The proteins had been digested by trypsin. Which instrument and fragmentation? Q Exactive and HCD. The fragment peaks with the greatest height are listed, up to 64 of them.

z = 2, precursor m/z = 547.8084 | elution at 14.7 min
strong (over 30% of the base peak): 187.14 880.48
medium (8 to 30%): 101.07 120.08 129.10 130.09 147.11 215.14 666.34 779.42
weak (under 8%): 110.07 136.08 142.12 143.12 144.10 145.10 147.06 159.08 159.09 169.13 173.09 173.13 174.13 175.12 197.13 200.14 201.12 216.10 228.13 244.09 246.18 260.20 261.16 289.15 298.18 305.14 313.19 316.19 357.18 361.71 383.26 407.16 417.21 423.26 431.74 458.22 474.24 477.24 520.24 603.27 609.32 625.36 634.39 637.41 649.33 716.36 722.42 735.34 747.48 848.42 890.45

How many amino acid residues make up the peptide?
The peptide has 9 residues.

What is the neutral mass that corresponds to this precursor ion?
1093.602 Da, where the mass equals 2 times (m/z − 1.00728).

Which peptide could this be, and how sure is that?
1. TLTLGE[Carbamidomethyl]YLK - 0.90

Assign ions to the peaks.
147.11 = y1 | 260.20 = y2 | 423.26 = y3 | 609.32 = y4 | 666.34 = y5 | 779.42 = y6 | 880.48 = y7 | 215.14 = b2 | 316.19 = b3 | 129.10 = y1-H2O | 130.09 = y1-NH3 | 649.33 = y5-NH3 | 431.74 = y7-H2O++ | 197.13 = b2-H2O | 298.18 = b3-H2O | 187.14 = a2 | 216.10 = internal-GE[Carbamidomethyl]-CO | 244.09 = internal-GE[Carbamidomethyl] | 357.18 = internal-LGE[Carbamidomethyl] | 407.16 = internal-GE[Carbamidomethyl]Y | 458.22 = internal-TLGE[Carbamidomethyl] | 520.24 = internal-LGE[Carbamidomethyl]Y | 136.08 = Y immonium

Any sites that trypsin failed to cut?
None were missed.

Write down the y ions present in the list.
y1, y2, y3, y4, y5, y6 and y7.